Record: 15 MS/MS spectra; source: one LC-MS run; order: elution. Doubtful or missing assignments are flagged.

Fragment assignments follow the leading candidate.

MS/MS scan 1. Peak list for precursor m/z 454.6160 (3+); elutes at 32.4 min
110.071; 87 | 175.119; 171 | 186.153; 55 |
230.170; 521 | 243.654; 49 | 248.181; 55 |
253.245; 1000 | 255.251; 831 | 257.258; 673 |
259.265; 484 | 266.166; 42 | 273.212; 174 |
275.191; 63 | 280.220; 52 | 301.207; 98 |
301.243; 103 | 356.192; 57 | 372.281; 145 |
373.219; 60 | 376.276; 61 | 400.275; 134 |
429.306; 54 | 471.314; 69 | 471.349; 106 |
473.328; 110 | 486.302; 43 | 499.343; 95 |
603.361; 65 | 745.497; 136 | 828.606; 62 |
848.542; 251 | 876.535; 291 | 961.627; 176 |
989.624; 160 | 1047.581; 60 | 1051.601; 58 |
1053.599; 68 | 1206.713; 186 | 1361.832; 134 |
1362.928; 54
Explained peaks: 175.119 -> y1 +R | 373.219 -> y3 +PT | 486.302 -> y4 +I | 243.654 -> y4(2+) | 745.497 -> b3 +[TMT6plex]-K[TMT6plex]TG | 876.535 -> b4 +M | 989.624 -> b5 +I | 356.192 -> y3-NH3 | 848.542 -> a4 | 961.627 -> a5 | 1361.832 -> p | 230.170 -> tag ion
Shortlist:
* [TMT6plex]-K[TMT6plex]TGMIPTR (0.90)

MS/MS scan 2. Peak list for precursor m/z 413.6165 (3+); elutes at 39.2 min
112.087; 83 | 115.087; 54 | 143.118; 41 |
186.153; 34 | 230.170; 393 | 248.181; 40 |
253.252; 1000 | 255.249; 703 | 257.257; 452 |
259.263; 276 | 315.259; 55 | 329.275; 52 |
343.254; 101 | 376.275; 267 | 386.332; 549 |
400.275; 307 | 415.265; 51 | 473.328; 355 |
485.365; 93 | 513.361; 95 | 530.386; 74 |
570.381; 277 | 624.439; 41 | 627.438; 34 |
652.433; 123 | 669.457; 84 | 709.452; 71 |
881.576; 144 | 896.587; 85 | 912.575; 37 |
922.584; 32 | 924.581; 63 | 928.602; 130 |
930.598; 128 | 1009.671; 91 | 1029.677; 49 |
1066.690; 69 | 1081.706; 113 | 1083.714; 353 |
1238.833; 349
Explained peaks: 376.275 -> y1 +K[TMT6plex] | 473.328 -> y2 +P | 570.381 -> y3 +P | 896.587 -> y6 +GIR | 343.254 -> b1 +[TMT6plex]-L | 400.275 -> b2 +G | 513.361 -> b3 +I | 669.457 -> b4 +R | 709.452 -> y4-NH3 | 652.433 -> b4-NH3 | 315.259 -> a1 | 485.365 -> a3 | 1238.833 -> p | 112.087 -> R-NH3 immonium | 230.170 -> tag ion
Shortlist:
* [TMT6plex]-LGIRPPK[TMT6plex] (0.99)

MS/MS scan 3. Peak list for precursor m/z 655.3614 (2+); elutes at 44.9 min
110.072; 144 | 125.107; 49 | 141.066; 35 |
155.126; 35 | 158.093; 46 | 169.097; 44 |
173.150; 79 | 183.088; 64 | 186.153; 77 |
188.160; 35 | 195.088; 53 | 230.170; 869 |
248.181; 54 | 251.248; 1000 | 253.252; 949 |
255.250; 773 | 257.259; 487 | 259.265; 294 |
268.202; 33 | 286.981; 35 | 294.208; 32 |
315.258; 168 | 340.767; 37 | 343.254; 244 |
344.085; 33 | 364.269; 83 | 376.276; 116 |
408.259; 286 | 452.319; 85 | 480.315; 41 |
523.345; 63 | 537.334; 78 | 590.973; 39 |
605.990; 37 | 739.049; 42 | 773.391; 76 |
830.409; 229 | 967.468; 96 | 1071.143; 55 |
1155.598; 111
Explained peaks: 376.276 -> y1 +K[+229.1629] | 523.345 -> y2 +F | 773.391 -> y4 +C[+45.9877]T | 830.409 -> y5 +G | 967.468 -> y6 +H | 343.254 -> b1 +[+229.1629]-L | 480.315 -> b2 +H | 537.334 -> b3 +G | 315.258 -> a1 | 452.319 -> a2 | 110.072 -> H immonium | 230.170 -> tag ion
Shortlist:
* [+229.1629]-LHGC[+45.9877]TFK[+229.1629] (0.90)

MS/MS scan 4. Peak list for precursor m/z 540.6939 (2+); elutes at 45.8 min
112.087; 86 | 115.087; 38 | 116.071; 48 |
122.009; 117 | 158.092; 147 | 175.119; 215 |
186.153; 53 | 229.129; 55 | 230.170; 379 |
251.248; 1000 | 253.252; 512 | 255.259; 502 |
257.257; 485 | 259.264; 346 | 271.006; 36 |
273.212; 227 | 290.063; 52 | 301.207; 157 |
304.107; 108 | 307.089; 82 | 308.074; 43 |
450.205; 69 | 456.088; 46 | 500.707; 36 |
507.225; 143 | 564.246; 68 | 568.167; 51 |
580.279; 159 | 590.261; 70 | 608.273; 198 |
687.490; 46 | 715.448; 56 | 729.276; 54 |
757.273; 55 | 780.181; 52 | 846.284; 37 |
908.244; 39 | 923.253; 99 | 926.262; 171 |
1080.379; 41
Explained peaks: 175.119 -> y1 +R | 780.181 -> y6 | 301.207 -> b1 +[+229.1629]-A | 450.205 -> b2 +C[+45.9877] | 507.225 -> b3 +G | 608.273 -> b4 +T | 757.273 -> b5 +C[+45.9877] | 158.092 -> y1-NH3 | 307.089 -> y2-NH3 | 456.088 -> y3-NH3 | 590.261 -> b4-H2O | 273.212 -> a1 | 580.279 -> a4 | 729.276 -> a5 | 1080.379 -> p | 290.063 -> C[+45.9877]GT-H2O internal | 308.074 -> C[+45.9877]GT internal | 112.087 -> R-NH3 immonium | 230.170 -> tag ion
Shortlist:
* [+229.1629]-AC[+45.9877]GTC[+45.9877]C[+45.9877]R (0.90)

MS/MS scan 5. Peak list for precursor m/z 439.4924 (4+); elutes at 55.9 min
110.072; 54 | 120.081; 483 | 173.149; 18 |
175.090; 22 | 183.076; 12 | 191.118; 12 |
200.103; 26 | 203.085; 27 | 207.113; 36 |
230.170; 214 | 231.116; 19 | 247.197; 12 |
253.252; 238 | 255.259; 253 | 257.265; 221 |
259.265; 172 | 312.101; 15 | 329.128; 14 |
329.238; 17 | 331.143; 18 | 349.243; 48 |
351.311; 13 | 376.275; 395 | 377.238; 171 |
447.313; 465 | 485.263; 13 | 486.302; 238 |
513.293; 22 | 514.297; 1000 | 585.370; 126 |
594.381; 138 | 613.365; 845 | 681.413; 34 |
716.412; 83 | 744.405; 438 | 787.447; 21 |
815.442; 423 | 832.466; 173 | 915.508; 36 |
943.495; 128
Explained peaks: 376.275 -> y1 +K[TMT6plex] | 447.313 -> y2 +A | 594.381 -> y3 +F | 681.413 -> y4 +S | 377.238 -> b1 +[TMT6plex]-F | 514.297 -> b2 +H | 613.365 -> b3 +V | 744.405 -> b4 +M | 815.442 -> b5 +A | 943.495 -> b6 +Q | 349.243 -> a1 | 486.302 -> a2 | 585.370 -> a3 | 716.412 -> a4 | 787.447 -> a5 | 915.508 -> a6 | 175.090 -> MA-CO internal | 200.103 -> AQ internal | 203.085 -> MA internal | 231.116 -> VM internal | 331.143 -> MAQ internal | 110.072 -> H immonium | 120.081 -> F immonium | 230.170 -> tag ion
Shortlist:
* [TMT6plex]-FHVMAQMSFAK[TMT6plex] (0.99)

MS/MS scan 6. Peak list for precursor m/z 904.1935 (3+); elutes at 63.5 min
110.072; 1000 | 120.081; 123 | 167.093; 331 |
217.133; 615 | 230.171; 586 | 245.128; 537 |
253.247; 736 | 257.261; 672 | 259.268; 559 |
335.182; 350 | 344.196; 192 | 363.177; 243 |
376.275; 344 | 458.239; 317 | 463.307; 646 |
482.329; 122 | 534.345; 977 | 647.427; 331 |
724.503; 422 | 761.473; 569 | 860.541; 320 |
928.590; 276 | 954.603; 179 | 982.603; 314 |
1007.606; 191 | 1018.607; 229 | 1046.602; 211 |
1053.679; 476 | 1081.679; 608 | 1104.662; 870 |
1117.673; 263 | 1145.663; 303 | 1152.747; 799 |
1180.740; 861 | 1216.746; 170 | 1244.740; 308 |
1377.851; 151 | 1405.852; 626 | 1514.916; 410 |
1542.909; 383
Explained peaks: 376.275 -> y1 +K[TMT6plex] | 463.307 -> y2 +S | 534.345 -> y3 +A | 647.427 -> y4 +I | 761.473 -> y5 +N | 860.541 -> y6 +V | 1007.606 -> y7 +F | 1104.662 -> y8 +P | 1046.602 -> b7 | 1145.663 -> b8 +V | 1244.740 -> b9 +V | 482.329 -> b2-NH3 | 982.603 -> b7-CH4SO | 1081.679 -> b8-CH4SO | 1180.740 -> b9-CH4SO | 1405.852 -> b12-CH4SO | 1542.909 -> b13-CH4SO | 1018.607 -> a7 | 1117.673 -> a8 | 1216.746 -> a9 | 344.196 -> PFV internal | 363.177 -> PAGH internal | 458.239 -> PFVN internal | 110.072 -> H immonium | 120.081 -> F immonium | 230.171 -> tag ion
Shortlist:
* [TMT6plex]-LRPGVM[Oxidation]FVVPAGHPFVNIASK[TMT6plex] (0.98)

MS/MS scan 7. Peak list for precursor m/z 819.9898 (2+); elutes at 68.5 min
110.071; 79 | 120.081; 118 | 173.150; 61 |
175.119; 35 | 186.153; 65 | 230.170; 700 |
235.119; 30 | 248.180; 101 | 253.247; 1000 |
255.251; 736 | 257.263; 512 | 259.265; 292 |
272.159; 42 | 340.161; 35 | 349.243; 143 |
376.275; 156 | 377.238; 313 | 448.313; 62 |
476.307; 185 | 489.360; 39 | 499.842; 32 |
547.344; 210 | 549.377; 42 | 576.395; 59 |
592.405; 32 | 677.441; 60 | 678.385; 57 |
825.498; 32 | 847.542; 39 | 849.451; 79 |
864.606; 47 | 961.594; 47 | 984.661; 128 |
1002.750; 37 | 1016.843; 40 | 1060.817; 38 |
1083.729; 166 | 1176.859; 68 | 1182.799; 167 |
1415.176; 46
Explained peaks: 376.275 -> y1 +K[TMT6plex] | 489.360 -> y2 +L | 576.395 -> y3 +S | 677.441 -> y4 +T | 847.542 -> y6 +GL | 961.594 -> y7 +N | 377.238 -> b1 +[TMT6plex]-F | 476.307 -> b2 +V | 547.344 -> b3 +A | 678.385 -> b4 +M | 849.451 -> b6 +NG | 349.243 -> a1 | 448.313 -> a2 | 272.159 -> GLT internal | 120.081 -> F immonium | 230.170 -> tag ion
Shortlist:
* [TMT6plex]-FVAMNGLTSLK[TMT6plex] (0.99)

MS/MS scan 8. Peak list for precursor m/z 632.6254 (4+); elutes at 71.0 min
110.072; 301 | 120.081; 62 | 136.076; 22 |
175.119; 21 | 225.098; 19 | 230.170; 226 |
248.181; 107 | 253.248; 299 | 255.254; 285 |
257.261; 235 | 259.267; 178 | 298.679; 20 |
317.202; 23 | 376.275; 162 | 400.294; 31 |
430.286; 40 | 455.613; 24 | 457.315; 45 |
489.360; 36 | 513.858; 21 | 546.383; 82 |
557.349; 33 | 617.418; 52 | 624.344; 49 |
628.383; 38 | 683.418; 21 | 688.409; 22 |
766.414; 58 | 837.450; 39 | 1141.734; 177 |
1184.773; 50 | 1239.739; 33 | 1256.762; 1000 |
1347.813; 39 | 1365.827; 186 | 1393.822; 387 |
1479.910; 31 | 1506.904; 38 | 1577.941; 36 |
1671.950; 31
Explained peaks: 376.275 -> y1 +K[+229.1629] | 489.360 -> y2 +L | 546.383 -> y3 +G | 617.418 -> y4 +A | 766.414 -> y5 +C[+45.9877] | 837.450 -> y6 +A | 400.294 -> b3(2+) +[+229.1629]-K[+229.1629]IV | 457.315 -> b4(2+) +N | 513.858 -> b5(2+) +L | 1141.734 -> b6 +D | 1256.762 -> b7 +D | 1393.822 -> b8 +H | 1506.904 -> b9 +I | 1577.941 -> b10 +A | 1239.739 -> b7-NH3 | 688.409 -> b8-H2O(2+) | 1365.827 -> a8 | 110.072 -> H immonium | 230.170 -> tag ion
Shortlist:
* [+229.1629]-K[+229.1629]IVNLDDHIALAC[+45.9877]AGLK[+229.1629] (0.90)

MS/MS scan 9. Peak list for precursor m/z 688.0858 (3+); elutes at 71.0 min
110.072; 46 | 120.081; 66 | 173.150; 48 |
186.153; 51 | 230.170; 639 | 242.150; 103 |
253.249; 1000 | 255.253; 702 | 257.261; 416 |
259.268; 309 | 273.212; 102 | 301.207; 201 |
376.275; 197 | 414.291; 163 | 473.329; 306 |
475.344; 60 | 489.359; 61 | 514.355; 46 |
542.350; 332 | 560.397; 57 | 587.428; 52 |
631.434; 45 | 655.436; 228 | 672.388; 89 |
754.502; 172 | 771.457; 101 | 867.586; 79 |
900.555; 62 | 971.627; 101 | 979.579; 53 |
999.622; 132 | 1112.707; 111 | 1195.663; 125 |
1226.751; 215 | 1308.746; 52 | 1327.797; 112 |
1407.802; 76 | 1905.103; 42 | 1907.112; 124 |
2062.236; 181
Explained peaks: 376.275 -> y1 +K[+229.1629] | 473.329 -> y2 +P | 979.579 -> y4 +C[+45.9877]K[+229.1629] | 1195.663 -> y6 +SE | 1308.746 -> y7 +I | 1407.802 -> y8 +V | 301.207 -> b1 +[+229.1629]-A | 414.291 -> b2 +L | 542.350 -> b3 +Q | 655.436 -> b4 +L | 754.502 -> b5 +V | 867.586 -> b6 +I | 273.212 -> a1 | 514.355 -> a3 | 2062.236 -> p | 230.170 -> tag ion
Shortlist:
* [+229.1629]-ALQLVISEC[+45.9877]K[+229.1629]PK[+229.1629] (0.90)

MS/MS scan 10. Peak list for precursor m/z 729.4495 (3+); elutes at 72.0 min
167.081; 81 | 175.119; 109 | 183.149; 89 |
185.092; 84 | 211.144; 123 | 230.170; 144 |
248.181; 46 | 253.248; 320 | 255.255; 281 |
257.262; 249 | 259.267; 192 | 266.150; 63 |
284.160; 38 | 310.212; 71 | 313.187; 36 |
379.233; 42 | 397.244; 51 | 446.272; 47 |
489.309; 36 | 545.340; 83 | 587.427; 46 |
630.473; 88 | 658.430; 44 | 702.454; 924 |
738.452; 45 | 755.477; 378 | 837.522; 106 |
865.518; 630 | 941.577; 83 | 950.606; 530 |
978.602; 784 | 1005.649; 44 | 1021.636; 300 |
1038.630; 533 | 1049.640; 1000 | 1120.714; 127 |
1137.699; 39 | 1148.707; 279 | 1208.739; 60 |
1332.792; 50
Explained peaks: 175.119 -> y1 +R | 446.272 -> y4 +SLA | 545.340 -> y5 +V | 658.430 -> y6 +L | 755.477 -> y7 +P | 941.577 -> y9 +SV | 1038.630 -> y10 +P | 1137.699 -> y11 +V | 1208.739 -> y12 +A | 587.427 -> b1 +[TMT6plex]-K[TMT6plex] | 702.454 -> b2 +D | 865.518 -> b3 +Y | 978.602 -> b4 +L | 1049.640 -> b5 +A | 1148.707 -> b6 +V | 1332.792 -> b8 +PS | 738.452 -> y7-NH3 | 837.522 -> a3 | 950.606 -> a4 | 1120.714 -> a6 | 167.081 -> PS-H2O internal | 183.149 -> PL-CO internal | 185.092 -> PS internal | 211.144 -> PL internal | 266.150 -> VPS-H2O internal | 284.160 -> VPS internal | 310.212 -> VPL internal | 397.244 -> SVPL internal | 230.170 -> tag ion
Shortlist:
* [TMT6plex]-K[TMT6plex]DYLAVPSVPLVSLAR (0.99)

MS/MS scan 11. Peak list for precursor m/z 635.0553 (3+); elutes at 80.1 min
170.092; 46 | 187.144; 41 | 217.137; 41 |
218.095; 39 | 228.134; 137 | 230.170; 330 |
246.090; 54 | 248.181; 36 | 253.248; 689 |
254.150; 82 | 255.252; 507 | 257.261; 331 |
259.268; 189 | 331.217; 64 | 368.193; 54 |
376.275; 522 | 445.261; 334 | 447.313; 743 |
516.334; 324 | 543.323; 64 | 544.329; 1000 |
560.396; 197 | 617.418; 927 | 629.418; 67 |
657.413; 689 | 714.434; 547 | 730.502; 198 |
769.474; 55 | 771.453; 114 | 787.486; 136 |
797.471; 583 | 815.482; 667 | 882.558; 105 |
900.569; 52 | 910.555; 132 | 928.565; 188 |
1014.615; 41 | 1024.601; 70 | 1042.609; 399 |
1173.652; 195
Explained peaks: 376.275 -> y1 +K[TMT6plex] | 447.313 -> y2 +A | 560.396 -> y3 +L | 617.418 -> y4 +G | 730.502 -> y5 +L | 331.217 -> b1 +[TMT6plex]-T | 445.261 -> b2 +N | 544.329 -> b3 +V | 657.413 -> b4 +I | 714.434 -> b5 +G | 815.482 -> b6 +T | 928.565 -> b7 +L | 1042.609 -> b8 +N | 1173.652 -> b9 +M | 797.471 -> b6-H2O | 910.555 -> b7-H2O | 1024.601 -> b8-H2O | 516.334 -> a3 | 629.418 -> a4 | 787.486 -> a6 | 900.569 -> a7 | 1014.615 -> a8 | 218.095 -> NM-CO internal | 228.134 -> LN internal | 246.090 -> NM internal | 230.170 -> tag ion
Shortlist:
* [TMT6plex]-TNVIGTLNMLGLAK[TMT6plex] (0.99)

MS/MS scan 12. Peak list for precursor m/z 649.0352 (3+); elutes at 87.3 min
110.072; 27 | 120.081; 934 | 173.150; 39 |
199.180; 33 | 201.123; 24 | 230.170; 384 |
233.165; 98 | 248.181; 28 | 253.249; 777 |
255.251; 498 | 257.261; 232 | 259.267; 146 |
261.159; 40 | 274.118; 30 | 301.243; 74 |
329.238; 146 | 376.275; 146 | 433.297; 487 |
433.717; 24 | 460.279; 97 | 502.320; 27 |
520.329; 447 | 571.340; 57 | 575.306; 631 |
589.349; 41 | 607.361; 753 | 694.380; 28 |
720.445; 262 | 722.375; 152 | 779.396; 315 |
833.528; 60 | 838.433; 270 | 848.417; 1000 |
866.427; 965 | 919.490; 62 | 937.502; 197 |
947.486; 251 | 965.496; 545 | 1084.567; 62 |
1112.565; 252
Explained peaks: 376.275 -> y1 +K[TMT6plex] | 433.297 -> y2 +G | 520.329 -> y3 +S | 607.361 -> y4 +S | 720.445 -> y5 +L | 833.528 -> y6 +L | 329.238 -> b1 +[TMT6plex]-V | 460.279 -> b2 +M | 575.306 -> b3 +D | 722.375 -> b4 +F | 779.396 -> b5 +G | 866.427 -> b6 +S | 965.496 -> b7 +V | 1112.565 -> b8 +F | 502.320 -> y3-H2O | 589.349 -> y4-H2O | 848.417 -> b6-H2O | 947.486 -> b7-H2O | 301.243 -> a1 | 694.380 -> a4 | 838.433 -> a6 | 937.502 -> a7 | 1084.567 -> a8 | 201.123 -> LS internal | 233.165 -> FL-CO internal | 261.159 -> FL internal | 120.081 -> F immonium | 230.170 -> tag ion
Shortlist:
* [TMT6plex]-VMDFGSVFLLSSGK[TMT6plex] (0.99)

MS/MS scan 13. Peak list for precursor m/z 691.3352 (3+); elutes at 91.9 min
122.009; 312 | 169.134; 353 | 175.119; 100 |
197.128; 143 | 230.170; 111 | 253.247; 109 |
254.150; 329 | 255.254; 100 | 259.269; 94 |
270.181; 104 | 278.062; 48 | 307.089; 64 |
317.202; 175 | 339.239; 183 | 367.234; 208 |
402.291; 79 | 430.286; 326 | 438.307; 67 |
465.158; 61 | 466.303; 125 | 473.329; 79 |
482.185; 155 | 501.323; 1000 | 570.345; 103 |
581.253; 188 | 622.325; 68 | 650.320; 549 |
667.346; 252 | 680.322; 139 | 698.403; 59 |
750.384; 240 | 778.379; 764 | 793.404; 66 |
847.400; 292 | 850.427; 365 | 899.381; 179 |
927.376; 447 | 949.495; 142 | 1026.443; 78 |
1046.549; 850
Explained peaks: 175.119 -> y1 +R | 482.185 -> y4 +GTC[+45.9877] | 581.253 -> y5 +V | 680.322 -> y6 +V | 793.404 -> y7 +L | 850.427 -> y8 +G | 949.495 -> y9 +V | 1046.549 -> y10 +P | 317.202 -> b1 +[+229.1629]-S | 430.286 -> b2 +L | 501.323 -> b3 +A | 650.320 -> b4 +C[+45.9877] | 778.379 -> b5 +Q | 927.376 -> b6 +C[+45.9877] | 1026.443 -> b7 +V | 307.089 -> y2-NH3 | 465.158 -> y4-NH3 | 402.291 -> a2 | 473.329 -> a3 | 622.325 -> a4 | 750.384 -> a5 | 899.381 -> a6 | 169.134 -> VP-CO internal | 197.128 -> VP internal | 254.150 -> PVG internal | 270.181 -> VGL internal | 278.062 -> C[+45.9877]Q internal | 367.234 -> PVGL internal | 466.303 -> PVGLV internal | 230.170 -> tag ion
Shortlist:
* [+229.1629]-SLAC[+45.9877]QC[+45.9877]VPVGLVVGTC[+45.9877]R (0.90)

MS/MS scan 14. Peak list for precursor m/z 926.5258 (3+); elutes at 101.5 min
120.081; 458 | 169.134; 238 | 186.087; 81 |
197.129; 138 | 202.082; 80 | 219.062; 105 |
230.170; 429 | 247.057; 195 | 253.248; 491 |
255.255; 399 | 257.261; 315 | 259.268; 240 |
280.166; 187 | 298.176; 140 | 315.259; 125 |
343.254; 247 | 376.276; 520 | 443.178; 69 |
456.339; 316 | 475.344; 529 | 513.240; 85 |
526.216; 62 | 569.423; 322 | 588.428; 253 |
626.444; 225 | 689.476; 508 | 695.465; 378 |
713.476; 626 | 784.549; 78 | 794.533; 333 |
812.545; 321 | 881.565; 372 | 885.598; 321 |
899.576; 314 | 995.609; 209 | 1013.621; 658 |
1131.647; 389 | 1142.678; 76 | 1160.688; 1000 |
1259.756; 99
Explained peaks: 376.276 -> y1 +K[+229.1629] | 475.344 -> y2 +V | 588.428 -> y3 +I | 689.476 -> y4 +T | 885.598 -> y6 +PV | 1131.647 -> y8 +PC[+45.9877] | 343.254 -> b1 +[+229.1629]-I | 456.339 -> b2 +L | 569.423 -> b3 +L | 626.444 -> b4 +G | 713.476 -> b5 +S | 812.545 -> b6 +V | 899.576 -> b7 +S | 1013.621 -> b8 +N | 1160.688 -> b9 +F | 1259.756 -> b10 +V | 695.465 -> b5-H2O | 794.533 -> b6-H2O | 881.565 -> b7-H2O | 995.609 -> b8-H2O | 1142.678 -> b9-H2O | 315.259 -> a1 | 784.549 -> a6 | 169.134 -> PV-CO internal | 186.087 -> AN internal | 197.129 -> PV internal | 202.082 -> SN internal | 219.062 -> PC[+45.9877]-CO internal | 247.057 -> PC[+45.9877] internal | 280.166 -> PVT-H2O internal | 298.176 -> PVT internal | 443.178 -> PC[+45.9877]PV internal | 120.081 -> F immonium | 230.170 -> tag ion
Shortlist:
* [+229.1629]-ILLGSVSNFVMANAPC[+45.9877]PVTIVK[+229.1629] (0.90)

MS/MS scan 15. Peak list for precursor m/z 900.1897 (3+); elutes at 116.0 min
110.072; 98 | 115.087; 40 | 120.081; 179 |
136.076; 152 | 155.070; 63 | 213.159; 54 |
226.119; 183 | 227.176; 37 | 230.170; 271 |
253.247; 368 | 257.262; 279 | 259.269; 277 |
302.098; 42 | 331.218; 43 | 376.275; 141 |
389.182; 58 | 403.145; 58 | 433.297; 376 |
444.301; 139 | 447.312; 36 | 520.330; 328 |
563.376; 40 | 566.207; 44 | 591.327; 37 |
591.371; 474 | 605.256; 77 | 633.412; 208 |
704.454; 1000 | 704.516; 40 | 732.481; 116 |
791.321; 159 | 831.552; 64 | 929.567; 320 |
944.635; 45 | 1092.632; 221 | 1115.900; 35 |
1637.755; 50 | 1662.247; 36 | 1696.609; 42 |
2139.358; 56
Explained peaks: 376.275 -> y1 +K[TMT6plex] | 433.297 -> y2 +G | 520.330 -> y3 +S | 633.412 -> y4 +L | 732.481 -> y5 +V | 831.552 -> y6 +V | 944.635 -> y7 +L | 331.218 -> b1 +[TMT6plex]-T | 444.301 -> b2 +L | 591.371 -> b3 +F | 704.454 -> b4 +L | 929.567 -> b6 +PQ | 1092.632 -> b7 +Y | 563.376 -> a3 | 213.159 -> LV internal | 226.119 -> PQ internal | 227.176 -> IL internal | 302.098 -> DAD internal | 389.182 -> PQY internal | 403.145 -> TDAD internal | 605.256 -> PQYTD internal | 120.081 -> F immonium | 136.076 -> Y immonium | 230.170 -> tag ion
Shortlist:
* [TMT6plex]-TLFLPQYTDADFILVVLSGK[TMT6plex] (0.50)
* [TMT6plex]-TIFLPQYTDADFILVVLSGK[TMT6plex] (0.50)
Leucine and isoleucine cannot be told apart here.

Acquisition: The material is from Lathyrus oleraceus subsp. oleraceus. Sample conditions: material: seed protein isolate. Cleaved with trypsin. Acquired on Q Exactive.